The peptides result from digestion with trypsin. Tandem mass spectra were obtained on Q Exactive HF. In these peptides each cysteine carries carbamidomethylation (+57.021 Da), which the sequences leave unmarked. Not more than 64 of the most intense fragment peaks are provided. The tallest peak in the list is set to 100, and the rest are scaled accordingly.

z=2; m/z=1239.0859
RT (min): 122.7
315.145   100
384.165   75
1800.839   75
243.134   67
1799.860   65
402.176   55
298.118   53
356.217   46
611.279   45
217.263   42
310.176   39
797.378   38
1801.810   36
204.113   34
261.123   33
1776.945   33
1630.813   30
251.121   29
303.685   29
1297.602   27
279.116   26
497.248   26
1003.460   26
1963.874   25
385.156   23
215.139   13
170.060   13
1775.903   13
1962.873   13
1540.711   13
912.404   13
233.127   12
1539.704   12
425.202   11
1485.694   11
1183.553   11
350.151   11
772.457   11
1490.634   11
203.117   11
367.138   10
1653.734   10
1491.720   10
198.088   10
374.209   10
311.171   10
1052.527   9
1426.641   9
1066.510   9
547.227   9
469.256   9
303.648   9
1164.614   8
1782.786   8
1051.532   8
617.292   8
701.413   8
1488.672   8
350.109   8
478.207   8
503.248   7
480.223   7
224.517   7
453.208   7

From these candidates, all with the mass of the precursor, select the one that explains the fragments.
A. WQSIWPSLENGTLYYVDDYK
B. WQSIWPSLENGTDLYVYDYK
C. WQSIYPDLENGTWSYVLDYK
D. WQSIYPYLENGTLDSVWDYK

The peptide is WQSIYPYLENGTLDSVWDYK (D). Matches among the b and y ions: 4 for A, 4 for B, 5 for C and 13 for D.

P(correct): 99%
Fragment ions: 310.176 is y2; 425.202 is y3; 611.279 is y4; 797.378 is y6; 912.404 is y7; 1183.553 is y10; 1297.602 is y11; 1426.641 is y12; 1539.704 is y13; 1799.860 is y15; 315.145 is b2; 402.176 is b3; 1051.532 is b8; 298.118 is b2-NH3; 384.165 is b3-H2O; 385.156 is b3-NH3; 497.248 is b4-H2O; 215.139 is internal TL; 233.127 is internal YP-CO; 243.134 is internal LE; 261.123 is internal YP; 374.209 is internal IYP; 503.248 is internal PYLE; 617.292 is internal PYLEN; 1052.527 is b8 isotope; 1540.711 is y13 isotope